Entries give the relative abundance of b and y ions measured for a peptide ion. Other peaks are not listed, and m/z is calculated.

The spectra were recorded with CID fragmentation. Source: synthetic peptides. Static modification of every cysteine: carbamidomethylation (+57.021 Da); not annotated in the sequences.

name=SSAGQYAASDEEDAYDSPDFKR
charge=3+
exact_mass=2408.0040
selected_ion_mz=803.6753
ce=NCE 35
peak	Product m/z	int	assignment
1	303.214	2	y2+
2	375.201	4	y6++
3	431.188	5	b5+
4	432.714	2	y7++
5	450.282	2	y3+
6	514.246	2	y8++
7	549.764	3	y9++
8	594.252	7	b6+
9	607.278	1	y10++
10	662.362	2	y5+
11	665.289	5	b7+
12	671.799	2	y11++
13	736.326	7	b8+
14	749.394	7	y6+
15	793.834	10	y13++
16	823.358	1	b9+
17	837.350	34	y14++
18	864.421	3	y7+
19	872.868	53	y15++
20	908.387	78	y16++
21	989.919	100	y17++
22	1027.484	1	y8+
23	1067.428	3	b11+
24	1082.459	38	y19++
25	1098.521	1	y9+
26	1117.977	16	y20++

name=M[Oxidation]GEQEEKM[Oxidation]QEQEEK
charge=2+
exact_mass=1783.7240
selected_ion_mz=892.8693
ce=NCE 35
peak	Product m/z	int	assignment
1	533.257	60	y4+
2	662.299	40	y5+
3	720.250	40	b6+
4	726.320	20	y11++
5	755.295	20	b12++
6	790.358	100	y6+
7	819.817	60	b13++
8	848.345	40	b7+
9	937.393	100	y7+
10	995.381	20	b8+
11	1065.488	60	y8+
12	1123.439	40	b9+
13	1194.531	40	y9+
14	1252.482	40	b10+
15	1323.573	40	y10+

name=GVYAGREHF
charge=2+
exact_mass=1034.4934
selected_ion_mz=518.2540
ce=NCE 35
peak	Product m/z	int	assignment
1	157.097	2	b2+
2	166.086	2	y1+
3	303.145	4	y2+
4	320.160	13	b3+
5	358.677	7	y6++
6	367.185	6	b7++
7	391.198	4	b4+
8	432.188	1	y3+
9	435.714	55	b8++
10	440.209	100	y7++
11	489.743	3	y8++
12	588.289	2	y4+
13	604.320	3	b6+
14	645.310	31	y5+
15	716.347	27	y6+
16	733.363	8	b7+
17	870.422	5	b8+
18	879.411	19	y7+

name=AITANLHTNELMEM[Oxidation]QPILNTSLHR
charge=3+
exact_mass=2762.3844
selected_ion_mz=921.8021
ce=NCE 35
peak	Product m/z	int	assignment
1	286.176	2	b3+
2	312.178	3	y2+
3	357.213	1	b4+
4	361.203	1	b7++
5	411.727	1	b8++
6	420.738	3	y7++
7	425.262	5	y3+
8	471.256	2	b5+
9	477.280	2	y8++
10	512.294	10	y4+
11	525.806	25	y9++
12	533.270	3	b10++
13	584.340	4	b6+
14	589.812	5	b11++
15	613.342	13	y5+
16	655.332	5	b12++
17	663.353	16	y11++
18	719.853	11	b13++
19	721.399	13	b7+
20	727.385	40	y6+
21	793.371	27	b14++
22	822.447	11	b8+
23	840.469	32	y7+
24	849.937	9	y14++
25	857.400	18	b15++
26	905.927	8	b16++
27	914.458	2	y15++
28	936.490	4	b9+
29	953.553	12	y8+
30	962.469	11	b17++
31	971.480	5	y16++
32	1019.011	10	b18++
33	1022.004	27	y17++
34	1050.605	100	y9+
35	1065.532	13	b10+
36	1076.032	2	b19++
37	1090.533	58	y18++
38	1126.556	5	b20++
39	1147.075	8	y19++
40	1170.072	1	b21++
41	1178.616	35	b11+
42	1204.096	21	y20++
43	1226.614	3	b22++
44	1239.615	11	y21++
45	1290.139	13	y22++
46	1295.144	9	b23++
47	1309.657	22	b12+
48	1325.699	8	y11+
49	1438.699	13	b13+
50	1454.742	2	y12+
51	1585.782	8	y13+
52	1698.867	2	y14+
53	1713.793	5	b15+

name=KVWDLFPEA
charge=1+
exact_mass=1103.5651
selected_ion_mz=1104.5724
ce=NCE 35
peak	Product m/z	int	assignment
1	414.250	2	b3+
2	463.219	1	y4+
3	529.277	10	b4+
4	642.361	10	b5+
5	789.429	100	b6+
6	886.482	3	b7+
7	1015.525	13	b8+

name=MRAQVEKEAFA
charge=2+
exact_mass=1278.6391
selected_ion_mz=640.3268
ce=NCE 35
peak	Product m/z	int	assignment
1	237.123	11	y2+
2	288.149	8	b2+
3	308.160	2	y3+
4	359.186	5	b3+
5	397.208	1	y7++
6	422.229	7	b7++
7	437.203	3	y4+
8	487.245	80	b4+
9	496.756	5	y9++
10	522.269	76	b9++
11	565.298	28	y5+
12	574.807	21	y10++
13	586.313	69	b5+
14	595.803	92	b10++
15	694.341	8	y6+
16	715.356	100	b6+
17	793.409	4	y7+
18	843.451	43	b7+
19	921.468	1	y8+
20	972.493	24	b8+
21	992.505	5	y9+
22	1043.530	24	b9+

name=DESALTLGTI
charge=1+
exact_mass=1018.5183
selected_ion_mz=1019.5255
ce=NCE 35
peak	Product m/z	int	assignment
1	403.255	4	y4+
2	504.303	26	y5+
3	516.230	11	b5+
4	617.278	45	b6+
5	688.424	6	y7+
6	730.362	100	b7+
7	775.456	17	y8+
8	787.383	40	b8+
9	888.431	91	b9+
10	904.499	6	y9+

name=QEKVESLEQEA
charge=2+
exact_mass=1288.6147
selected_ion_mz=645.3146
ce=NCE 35
peak	Product m/z	int	assignment
1	219.098	4	y2+
2	258.108	8	b2+
3	347.156	8	y3+
4	386.203	7	b3+
5	407.719	1	b7++
6	472.240	4	b8++
7	476.199	14	y4+
8	485.272	16	b4+
9	516.764	5	y9++
10	536.269	14	b9++
11	581.285	7	y10++
12	589.283	10	y5+
13	600.791	100	b10++
14	614.314	41	b5+
15	676.315	19	y6+
16	701.346	5	b6+
17	805.357	11	y7+
18	814.430	15	b7+
19	904.426	4	y8+
20	943.473	19	b8+
21	1032.521	7	y9+
22	1071.532	15	b9+

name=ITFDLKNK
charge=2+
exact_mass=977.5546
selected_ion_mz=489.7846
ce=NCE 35
peak	Product m/z	int	assignment
1	147.113	1	y1+
2	215.139	29	b2+
3	261.156	36	y2+
4	382.719	51	y6++
5	389.251	13	y3+
6	416.732	14	b7++
7	433.243	71	y7++
8	477.234	41	b4+
9	502.335	23	y4+
10	590.318	4	b5+
11	617.362	22	y5+
12	718.413	7	b6+
13	764.430	100	y6+
14	832.456	12	b7+
15	865.478	19	y7+

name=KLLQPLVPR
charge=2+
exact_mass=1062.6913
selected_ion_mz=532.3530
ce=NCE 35
peak	Product m/z	int	assignment
1	175.119	3	y1+
2	242.186	8	b2+
3	272.172	15	y2+
4	291.192	1	y5++
5	355.270	10	b3+
6	371.240	3	y3+
7	468.305	1	y8++
8	483.329	7	b4+
9	484.324	4	y4+
10	581.377	100	y5+
11	693.466	3	b6+
12	709.436	28	y6+
13	792.534	10	b7+
14	822.520	50	y7+
15	889.587	1	b8+
16	935.604	26	y8+